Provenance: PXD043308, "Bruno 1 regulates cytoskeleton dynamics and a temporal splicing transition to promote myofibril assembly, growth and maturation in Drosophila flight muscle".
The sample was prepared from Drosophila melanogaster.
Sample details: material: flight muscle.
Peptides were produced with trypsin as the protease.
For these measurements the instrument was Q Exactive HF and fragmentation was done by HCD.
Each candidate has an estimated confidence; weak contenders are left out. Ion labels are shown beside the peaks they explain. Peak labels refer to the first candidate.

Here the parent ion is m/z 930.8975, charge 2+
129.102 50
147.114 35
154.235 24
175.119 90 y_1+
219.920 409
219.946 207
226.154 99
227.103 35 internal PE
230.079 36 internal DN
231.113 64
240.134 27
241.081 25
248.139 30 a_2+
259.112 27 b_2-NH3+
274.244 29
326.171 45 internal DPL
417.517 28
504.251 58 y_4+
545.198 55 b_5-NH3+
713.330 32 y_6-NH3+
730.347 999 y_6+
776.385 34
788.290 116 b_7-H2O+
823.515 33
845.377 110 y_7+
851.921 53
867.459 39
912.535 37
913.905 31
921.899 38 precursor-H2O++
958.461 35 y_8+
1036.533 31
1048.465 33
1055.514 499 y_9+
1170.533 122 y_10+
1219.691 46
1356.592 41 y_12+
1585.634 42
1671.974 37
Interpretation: QFDNGEDPLDPESNQR
Posterior probability: 90%
Mods: none | Chemical formula: C76H113N23O32 | Explained intensity: 63% | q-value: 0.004 | Observed mass: 1859.780 Da